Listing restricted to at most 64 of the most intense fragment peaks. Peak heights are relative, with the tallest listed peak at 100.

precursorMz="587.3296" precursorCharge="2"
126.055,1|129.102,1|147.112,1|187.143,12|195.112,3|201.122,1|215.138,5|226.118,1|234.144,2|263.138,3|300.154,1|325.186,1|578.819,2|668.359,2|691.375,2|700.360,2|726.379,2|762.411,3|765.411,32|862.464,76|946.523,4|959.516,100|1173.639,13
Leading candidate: TLPPPGTYLSK
Est. probability: 99%
Molecular formula: C55H88N12O16
Precursor mass error: +0.4 ppm
Matched intensity: 92%
Cleavages seen: 6 of 10
Stretches of unproven order: T1-L2, G6-L9
Explained peaks: y1 = 147.112, y2 = 234.144, y6 = 668.359, y7 = 765.411, y8 = 862.464, y9 = 959.516, b2 = 215.138, y1-18 = 129.102, a2 = 187.143, precursor-17^2 = 578.819, precursor = 1173.639, PP internal = 195.112, LS internal = 201.122

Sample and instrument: The material is from Arabidopsis thaliana. Sample conditions: strain: Col-0; extract: anti-YFP co-immunoprecipitate. The enzyme used for digestion was trypsin. Mass spectrometer: Q Exactive. These are deconvoluted peaks, so an ion of higher charge, the precursor included, can appear at its 1+ m/z.